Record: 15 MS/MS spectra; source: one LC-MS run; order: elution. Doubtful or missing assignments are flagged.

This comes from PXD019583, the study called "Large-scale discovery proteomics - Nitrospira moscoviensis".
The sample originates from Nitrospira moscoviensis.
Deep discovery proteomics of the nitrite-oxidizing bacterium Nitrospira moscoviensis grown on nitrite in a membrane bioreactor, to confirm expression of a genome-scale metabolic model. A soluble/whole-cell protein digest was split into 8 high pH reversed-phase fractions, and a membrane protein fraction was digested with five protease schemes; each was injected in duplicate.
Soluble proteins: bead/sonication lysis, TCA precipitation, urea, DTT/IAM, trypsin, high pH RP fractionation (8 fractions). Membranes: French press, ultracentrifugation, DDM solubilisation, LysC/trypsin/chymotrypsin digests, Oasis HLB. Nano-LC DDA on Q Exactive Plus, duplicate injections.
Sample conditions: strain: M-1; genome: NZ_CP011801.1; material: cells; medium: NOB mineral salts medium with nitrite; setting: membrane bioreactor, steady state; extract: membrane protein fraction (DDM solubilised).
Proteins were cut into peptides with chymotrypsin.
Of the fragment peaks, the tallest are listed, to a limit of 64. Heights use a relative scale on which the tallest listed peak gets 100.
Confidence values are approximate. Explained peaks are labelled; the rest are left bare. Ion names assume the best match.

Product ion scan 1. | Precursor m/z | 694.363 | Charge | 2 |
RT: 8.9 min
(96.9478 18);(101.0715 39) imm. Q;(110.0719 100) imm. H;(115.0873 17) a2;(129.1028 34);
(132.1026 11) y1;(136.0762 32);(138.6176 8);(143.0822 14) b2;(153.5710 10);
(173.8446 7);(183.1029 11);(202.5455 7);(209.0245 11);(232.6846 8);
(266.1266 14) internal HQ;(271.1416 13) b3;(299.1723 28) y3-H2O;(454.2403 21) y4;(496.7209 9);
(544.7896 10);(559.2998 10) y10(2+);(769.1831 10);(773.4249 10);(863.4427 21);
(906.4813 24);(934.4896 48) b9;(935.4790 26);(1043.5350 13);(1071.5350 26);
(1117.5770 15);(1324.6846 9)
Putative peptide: AAQPRNPQAHQGL [very strong, 98%]
Mods: none
Backbone bonds with an ion: 4 of 12
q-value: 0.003
Organism: Nitrospira moscoviensis
Residues whose order the peaks leave open: P4-A9, H10-G12

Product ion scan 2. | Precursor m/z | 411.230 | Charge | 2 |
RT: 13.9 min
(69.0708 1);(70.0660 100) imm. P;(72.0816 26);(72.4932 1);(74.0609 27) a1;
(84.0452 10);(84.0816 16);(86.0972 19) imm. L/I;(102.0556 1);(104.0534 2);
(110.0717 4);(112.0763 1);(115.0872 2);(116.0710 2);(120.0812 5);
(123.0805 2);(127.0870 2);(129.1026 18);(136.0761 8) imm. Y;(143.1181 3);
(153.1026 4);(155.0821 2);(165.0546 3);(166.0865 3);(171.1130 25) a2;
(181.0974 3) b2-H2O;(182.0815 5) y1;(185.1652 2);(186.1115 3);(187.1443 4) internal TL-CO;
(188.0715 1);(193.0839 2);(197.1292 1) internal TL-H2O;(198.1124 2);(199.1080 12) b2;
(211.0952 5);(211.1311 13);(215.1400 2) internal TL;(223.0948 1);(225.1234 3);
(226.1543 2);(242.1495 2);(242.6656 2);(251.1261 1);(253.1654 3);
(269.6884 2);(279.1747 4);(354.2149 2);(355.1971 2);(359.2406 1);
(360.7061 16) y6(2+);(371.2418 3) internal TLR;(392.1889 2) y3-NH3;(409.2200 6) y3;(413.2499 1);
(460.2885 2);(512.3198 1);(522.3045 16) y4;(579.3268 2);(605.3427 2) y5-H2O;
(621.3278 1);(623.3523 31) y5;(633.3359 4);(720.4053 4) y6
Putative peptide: TPTLRAY [strong, 95%]
Mods: none
Backbone bonds with an ion: 5 of 6
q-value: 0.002
Organism: Nitrospira moscoviensis
Residues whose order the peaks leave open: R5-A6

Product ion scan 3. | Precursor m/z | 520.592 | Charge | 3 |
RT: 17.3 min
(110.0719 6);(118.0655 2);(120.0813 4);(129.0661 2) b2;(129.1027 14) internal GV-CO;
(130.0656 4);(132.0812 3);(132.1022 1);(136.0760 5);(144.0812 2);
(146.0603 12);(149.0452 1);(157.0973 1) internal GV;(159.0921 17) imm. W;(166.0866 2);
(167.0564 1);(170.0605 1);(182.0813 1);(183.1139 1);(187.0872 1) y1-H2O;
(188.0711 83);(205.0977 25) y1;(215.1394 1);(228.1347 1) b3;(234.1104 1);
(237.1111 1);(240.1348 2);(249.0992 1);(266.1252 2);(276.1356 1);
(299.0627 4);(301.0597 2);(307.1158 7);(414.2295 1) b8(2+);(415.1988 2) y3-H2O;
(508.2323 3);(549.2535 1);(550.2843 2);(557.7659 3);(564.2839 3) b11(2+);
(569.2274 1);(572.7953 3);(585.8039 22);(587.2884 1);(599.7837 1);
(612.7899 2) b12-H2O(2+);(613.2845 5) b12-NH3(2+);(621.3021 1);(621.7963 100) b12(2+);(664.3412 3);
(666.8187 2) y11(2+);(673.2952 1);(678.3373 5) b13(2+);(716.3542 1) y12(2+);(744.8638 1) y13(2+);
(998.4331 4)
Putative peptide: AGVGERTREGNDLW [very strong, 99%]
Mods: none
Backbone bonds with an ion: 7 of 13
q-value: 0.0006
Organism: Nitrospira moscoviensis
Residues whose order the peaks leave open: G4-R8, E9-N11

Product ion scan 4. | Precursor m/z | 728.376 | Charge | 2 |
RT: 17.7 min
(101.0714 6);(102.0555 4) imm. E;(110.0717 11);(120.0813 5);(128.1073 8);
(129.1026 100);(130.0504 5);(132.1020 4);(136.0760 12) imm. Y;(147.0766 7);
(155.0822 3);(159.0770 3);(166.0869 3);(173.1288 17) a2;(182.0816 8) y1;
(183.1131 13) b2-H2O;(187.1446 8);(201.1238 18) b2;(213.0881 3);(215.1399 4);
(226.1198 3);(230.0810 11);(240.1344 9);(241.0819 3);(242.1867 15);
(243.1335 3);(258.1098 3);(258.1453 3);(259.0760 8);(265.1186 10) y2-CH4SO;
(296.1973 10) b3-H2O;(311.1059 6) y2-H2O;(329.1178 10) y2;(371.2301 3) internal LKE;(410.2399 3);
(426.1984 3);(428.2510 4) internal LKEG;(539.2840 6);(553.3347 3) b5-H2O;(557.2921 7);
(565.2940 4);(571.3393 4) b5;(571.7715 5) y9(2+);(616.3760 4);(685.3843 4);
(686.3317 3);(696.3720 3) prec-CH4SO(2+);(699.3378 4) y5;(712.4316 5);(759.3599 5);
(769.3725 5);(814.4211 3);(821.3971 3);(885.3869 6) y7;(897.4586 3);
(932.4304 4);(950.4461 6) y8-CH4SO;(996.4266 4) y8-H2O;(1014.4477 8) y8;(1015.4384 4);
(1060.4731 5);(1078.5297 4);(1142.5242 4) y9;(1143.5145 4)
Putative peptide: VTLKEGEKLEM(+15.99)Y [very strong, 99%]
Mods: oxidation on M11
Backbone bonds with an ion: 7 of 11
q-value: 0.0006
Organism: Nitrospira moscoviensis
Residues whose order the peaks leave open: V1-T2, G6-E7, K8-E10

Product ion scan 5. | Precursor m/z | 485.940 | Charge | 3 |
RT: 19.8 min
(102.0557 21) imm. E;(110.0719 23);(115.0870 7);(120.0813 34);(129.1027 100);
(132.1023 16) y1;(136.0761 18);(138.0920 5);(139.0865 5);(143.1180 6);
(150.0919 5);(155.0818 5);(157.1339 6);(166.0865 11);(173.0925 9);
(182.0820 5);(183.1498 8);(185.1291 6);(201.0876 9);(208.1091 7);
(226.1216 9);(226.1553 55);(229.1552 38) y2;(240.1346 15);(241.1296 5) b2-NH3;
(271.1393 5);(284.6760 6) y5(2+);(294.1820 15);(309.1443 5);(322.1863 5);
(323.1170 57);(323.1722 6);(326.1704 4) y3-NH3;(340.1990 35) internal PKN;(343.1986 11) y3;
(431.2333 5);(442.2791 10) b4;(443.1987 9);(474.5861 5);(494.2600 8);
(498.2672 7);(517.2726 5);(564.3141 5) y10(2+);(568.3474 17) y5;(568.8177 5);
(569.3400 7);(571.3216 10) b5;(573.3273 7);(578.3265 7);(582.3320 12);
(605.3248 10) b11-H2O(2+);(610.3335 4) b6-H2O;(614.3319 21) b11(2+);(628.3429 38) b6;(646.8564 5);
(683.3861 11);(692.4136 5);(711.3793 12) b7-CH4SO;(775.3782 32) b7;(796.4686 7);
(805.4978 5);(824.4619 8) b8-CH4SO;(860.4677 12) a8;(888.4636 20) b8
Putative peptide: TRAIEGM(+15.99)LPKNPL [very strong, 99%]
Mods: oxidation on M7
Backbone bonds with an ion: 9 of 12
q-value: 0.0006
Organism: Nitrospira moscoviensis
Residues whose order the peaks leave open: T1-A3, P9-K10

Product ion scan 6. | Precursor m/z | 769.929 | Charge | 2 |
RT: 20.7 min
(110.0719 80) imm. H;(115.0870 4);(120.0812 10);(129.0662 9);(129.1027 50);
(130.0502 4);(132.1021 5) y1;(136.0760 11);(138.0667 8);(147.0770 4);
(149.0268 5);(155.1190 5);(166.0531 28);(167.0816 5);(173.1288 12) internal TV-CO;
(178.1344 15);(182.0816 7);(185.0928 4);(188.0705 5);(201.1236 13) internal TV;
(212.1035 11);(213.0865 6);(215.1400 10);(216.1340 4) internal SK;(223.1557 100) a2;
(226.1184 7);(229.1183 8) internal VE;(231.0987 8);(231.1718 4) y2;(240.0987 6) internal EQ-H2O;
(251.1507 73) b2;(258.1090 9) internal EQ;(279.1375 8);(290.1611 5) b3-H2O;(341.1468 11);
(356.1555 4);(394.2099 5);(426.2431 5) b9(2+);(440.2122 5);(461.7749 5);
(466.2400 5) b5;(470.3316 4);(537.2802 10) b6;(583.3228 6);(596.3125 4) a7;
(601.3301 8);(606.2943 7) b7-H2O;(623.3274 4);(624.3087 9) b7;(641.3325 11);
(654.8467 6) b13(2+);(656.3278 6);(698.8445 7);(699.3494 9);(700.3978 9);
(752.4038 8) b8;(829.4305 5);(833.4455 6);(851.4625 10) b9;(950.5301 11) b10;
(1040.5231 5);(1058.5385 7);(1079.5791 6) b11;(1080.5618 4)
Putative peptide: HIGGTASKVVEQTVL [very strong, 98%]
Mods: none
Backbone bonds with an ion: 10 of 14
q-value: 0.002
Organism: Nitrospira moscoviensis
Residues whose order the peaks leave open: H1-I2, G3-T5, Q12-T13

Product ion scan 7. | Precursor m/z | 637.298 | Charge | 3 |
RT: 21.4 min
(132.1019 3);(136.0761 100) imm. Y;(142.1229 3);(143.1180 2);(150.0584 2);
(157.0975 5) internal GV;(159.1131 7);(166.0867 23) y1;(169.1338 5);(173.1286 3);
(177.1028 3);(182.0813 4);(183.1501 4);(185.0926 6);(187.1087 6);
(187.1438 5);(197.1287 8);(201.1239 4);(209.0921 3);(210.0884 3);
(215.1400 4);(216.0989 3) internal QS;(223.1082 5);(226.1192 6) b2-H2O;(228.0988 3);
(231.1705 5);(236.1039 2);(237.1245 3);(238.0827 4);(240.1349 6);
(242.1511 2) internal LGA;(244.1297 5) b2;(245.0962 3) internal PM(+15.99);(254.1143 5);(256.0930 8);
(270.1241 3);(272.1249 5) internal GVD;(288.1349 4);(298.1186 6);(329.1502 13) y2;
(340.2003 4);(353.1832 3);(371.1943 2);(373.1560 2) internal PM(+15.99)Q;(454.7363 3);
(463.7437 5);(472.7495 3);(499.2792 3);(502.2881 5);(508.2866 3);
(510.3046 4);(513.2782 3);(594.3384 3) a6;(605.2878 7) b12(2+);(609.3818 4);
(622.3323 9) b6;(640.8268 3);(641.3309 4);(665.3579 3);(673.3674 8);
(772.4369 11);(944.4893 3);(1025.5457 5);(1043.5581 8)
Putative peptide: DKLGAHPM(+15.99)QSAGVDGTYF [strong, 90%]
Mods: oxidation on M8
Backbone bonds with an ion: 5 of 17
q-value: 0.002
Organism: Nitrospira moscoviensis
Residues whose order the peaks leave open: D1-K2, L3-H6, P7-G12, V13-T16

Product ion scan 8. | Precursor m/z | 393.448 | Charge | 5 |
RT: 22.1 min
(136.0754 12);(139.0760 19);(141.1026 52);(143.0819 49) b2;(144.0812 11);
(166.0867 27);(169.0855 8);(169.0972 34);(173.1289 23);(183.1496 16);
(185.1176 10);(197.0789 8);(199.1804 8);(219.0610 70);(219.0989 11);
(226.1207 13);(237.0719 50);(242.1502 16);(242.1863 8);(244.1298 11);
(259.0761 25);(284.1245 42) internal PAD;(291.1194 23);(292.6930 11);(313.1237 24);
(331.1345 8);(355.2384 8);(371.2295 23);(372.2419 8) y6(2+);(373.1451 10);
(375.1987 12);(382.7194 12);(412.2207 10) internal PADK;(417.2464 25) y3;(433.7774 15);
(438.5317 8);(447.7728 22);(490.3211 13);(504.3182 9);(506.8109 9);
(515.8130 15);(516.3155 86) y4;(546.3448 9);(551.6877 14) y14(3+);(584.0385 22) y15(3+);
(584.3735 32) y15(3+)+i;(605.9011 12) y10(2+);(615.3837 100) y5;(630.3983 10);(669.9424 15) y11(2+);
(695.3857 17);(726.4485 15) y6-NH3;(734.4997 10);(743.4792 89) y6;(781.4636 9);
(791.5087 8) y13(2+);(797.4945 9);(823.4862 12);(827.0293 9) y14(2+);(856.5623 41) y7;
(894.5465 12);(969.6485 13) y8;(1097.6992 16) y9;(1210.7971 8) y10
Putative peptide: AAAPADKKIQIIKVVREL [very strong, 99%]
Mods: none
Backbone bonds with an ion: 13 of 17
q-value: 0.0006
Organism: Nitrospira moscoviensis
Residues whose order the peaks leave open: D6-K7, R16-L18

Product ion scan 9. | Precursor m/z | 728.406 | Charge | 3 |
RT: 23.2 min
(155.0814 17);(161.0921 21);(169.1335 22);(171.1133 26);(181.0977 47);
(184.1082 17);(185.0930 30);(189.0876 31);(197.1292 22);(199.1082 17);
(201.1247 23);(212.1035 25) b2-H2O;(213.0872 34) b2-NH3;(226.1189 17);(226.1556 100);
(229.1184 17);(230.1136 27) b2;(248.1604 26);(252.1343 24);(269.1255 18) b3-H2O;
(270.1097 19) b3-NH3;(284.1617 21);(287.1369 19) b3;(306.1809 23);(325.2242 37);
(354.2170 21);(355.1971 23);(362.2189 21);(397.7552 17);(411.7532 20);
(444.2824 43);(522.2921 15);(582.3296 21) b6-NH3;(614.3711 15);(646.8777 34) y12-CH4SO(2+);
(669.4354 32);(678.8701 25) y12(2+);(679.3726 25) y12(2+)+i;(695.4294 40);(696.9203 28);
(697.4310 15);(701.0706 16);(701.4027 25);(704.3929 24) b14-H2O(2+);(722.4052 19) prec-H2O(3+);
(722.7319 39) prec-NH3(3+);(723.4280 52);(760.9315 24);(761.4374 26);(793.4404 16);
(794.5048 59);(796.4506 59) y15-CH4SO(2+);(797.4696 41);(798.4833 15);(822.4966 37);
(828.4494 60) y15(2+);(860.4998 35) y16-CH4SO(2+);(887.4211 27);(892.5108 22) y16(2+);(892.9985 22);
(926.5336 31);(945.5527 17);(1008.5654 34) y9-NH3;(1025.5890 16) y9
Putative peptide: QTGIKAIDAM(+15.99)IPIGRGQREL [strong, 90%]
Mods: oxidation on M10
Backbone bonds with an ion: 6 of 19
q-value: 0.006
Organism: Nitrospira moscoviensis
Residues whose order the peaks leave open: Q1-T2, A6-D8, A9-I11, P12-L20

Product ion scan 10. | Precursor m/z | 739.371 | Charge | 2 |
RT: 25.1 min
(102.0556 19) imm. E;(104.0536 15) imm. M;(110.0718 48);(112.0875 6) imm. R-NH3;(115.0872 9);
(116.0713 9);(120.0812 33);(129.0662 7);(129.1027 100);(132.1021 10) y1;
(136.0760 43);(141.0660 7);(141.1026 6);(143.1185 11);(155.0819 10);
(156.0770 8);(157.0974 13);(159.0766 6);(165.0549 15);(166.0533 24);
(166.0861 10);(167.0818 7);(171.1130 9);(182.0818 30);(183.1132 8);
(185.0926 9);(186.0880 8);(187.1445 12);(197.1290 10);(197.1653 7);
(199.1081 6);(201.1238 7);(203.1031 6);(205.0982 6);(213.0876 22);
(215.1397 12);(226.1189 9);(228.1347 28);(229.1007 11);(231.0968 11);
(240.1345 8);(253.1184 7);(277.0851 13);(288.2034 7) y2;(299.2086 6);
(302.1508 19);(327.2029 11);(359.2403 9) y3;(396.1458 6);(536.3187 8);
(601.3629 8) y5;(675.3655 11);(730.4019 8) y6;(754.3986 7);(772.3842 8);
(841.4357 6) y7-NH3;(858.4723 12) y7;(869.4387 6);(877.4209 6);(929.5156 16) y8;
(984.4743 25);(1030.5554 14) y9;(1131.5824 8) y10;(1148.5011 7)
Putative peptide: MGGTTTAQEEIARL [strong, 90%]
Mods: none
Backbone bonds with an ion: 9 of 13
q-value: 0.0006
Organism: Nitrospira moscoviensis
Residues whose order the peaks leave open: M1-T4, E10-I11

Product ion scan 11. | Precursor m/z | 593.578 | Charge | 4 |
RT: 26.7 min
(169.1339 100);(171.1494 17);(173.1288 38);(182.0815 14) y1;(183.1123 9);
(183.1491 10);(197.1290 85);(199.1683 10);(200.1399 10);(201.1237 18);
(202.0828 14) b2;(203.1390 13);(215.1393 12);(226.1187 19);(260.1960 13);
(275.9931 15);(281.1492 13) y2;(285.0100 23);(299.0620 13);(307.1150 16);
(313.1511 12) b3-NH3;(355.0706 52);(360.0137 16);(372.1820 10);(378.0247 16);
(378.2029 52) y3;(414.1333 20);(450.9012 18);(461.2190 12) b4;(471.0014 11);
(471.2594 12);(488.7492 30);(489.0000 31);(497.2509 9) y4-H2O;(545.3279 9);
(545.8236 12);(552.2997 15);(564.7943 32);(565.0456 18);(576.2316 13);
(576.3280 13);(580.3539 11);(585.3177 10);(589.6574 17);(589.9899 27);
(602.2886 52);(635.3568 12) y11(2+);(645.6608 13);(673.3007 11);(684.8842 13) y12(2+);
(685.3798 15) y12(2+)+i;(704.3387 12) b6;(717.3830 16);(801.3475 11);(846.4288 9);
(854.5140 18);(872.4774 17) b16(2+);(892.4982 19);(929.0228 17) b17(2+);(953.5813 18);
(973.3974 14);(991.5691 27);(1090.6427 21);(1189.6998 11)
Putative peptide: SNKMDKTVVVAVERSVIHPVY [strong, 90%]
Mods: none
Backbone bonds with an ion: 10 of 20
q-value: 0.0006
Organism: Nitrospira moscoviensis
Residues whose order the peaks leave open: S1-N2, K3-M4, D5-K6, T7-V9, A11-V16

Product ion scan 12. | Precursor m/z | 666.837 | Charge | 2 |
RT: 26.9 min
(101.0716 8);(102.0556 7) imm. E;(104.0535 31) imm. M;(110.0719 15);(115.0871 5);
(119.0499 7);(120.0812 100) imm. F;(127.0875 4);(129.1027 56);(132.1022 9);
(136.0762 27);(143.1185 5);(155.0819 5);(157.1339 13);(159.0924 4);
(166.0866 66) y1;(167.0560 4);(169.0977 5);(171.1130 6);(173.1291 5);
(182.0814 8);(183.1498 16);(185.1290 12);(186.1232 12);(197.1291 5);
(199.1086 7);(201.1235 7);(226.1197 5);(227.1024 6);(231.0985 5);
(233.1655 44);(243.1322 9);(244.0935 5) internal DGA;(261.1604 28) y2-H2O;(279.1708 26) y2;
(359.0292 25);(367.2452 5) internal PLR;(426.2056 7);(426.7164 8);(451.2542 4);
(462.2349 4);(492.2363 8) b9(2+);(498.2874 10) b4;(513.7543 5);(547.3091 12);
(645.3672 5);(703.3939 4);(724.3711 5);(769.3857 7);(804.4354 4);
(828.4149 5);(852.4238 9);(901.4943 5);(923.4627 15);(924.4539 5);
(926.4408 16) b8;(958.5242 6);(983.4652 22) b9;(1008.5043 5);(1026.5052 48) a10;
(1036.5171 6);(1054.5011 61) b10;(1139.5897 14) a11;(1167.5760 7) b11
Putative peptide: MPLRPESDGALF [very strong, 99%]
Mods: none
Backbone bonds with an ion: 5 of 11
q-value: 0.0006
Organism: Nitrospira moscoviensis
Residues whose order the peaks leave open: M1-R4, P5-D8

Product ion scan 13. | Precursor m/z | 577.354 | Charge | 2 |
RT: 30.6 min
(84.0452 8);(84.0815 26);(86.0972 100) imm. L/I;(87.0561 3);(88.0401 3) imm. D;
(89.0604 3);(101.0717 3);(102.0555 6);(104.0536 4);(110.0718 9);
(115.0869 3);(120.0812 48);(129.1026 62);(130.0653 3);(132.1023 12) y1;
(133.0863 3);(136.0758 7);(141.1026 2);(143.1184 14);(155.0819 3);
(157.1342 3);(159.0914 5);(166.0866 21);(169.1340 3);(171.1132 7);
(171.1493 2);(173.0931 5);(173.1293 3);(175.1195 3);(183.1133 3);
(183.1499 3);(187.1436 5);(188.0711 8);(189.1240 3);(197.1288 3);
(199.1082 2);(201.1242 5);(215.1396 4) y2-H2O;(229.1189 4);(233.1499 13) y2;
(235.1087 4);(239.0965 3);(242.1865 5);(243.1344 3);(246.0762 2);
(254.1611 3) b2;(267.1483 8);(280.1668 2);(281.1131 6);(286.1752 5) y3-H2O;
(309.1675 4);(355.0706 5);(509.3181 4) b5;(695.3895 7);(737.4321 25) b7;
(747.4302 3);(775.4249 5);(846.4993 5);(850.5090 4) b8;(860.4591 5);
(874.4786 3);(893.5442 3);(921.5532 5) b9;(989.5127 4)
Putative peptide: RPAALIDIATL [strong, 85%]
Mods: none
Backbone bonds with an ion: 6 of 10
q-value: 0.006
Organism: Nitrospira moscoviensis
Residues whose order the peaks leave open: R1-P2, A3-L5, I6-D7

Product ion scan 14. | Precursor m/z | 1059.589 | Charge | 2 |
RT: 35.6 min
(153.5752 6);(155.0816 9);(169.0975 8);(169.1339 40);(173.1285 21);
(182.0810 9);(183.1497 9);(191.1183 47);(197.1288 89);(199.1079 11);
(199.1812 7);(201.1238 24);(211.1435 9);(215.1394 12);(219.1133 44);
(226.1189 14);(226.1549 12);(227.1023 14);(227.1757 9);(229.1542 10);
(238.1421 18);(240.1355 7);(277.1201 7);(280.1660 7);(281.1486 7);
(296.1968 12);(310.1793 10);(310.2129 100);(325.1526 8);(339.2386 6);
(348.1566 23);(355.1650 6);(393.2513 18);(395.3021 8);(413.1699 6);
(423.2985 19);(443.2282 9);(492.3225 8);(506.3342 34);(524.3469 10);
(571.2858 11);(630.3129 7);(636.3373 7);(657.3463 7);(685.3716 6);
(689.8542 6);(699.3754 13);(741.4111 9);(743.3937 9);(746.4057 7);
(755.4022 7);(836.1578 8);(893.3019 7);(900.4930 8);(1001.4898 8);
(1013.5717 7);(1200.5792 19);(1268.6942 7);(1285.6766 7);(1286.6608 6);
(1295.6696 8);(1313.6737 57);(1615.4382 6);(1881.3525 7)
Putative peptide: not identified

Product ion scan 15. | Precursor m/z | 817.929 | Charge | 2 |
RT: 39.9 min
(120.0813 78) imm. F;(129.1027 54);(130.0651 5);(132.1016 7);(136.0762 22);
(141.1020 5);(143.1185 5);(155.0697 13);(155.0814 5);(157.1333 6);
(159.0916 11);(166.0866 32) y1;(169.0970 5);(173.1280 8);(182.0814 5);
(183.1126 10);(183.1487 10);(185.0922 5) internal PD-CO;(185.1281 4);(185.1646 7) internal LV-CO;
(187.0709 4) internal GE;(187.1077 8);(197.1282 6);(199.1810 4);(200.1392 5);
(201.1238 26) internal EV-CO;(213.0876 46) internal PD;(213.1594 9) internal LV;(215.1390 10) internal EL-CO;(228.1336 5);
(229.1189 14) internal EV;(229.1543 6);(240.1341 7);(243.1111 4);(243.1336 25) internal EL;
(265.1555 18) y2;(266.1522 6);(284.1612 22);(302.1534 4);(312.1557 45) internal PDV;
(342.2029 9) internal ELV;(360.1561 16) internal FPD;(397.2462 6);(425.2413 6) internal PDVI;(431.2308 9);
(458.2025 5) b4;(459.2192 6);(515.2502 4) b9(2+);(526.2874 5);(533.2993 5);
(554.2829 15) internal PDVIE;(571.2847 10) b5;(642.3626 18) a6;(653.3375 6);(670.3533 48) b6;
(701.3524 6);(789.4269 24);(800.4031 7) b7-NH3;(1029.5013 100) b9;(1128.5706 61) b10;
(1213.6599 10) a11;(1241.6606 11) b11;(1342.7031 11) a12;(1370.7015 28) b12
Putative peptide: DRGELVFPDVIEVF [very strong, 98%]
Mods: none
Backbone bonds with an ion: 8 of 13
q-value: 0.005
Organism: Nitrospira moscoviensis
Residues whose order the peaks leave open: D1-E4, F7-D9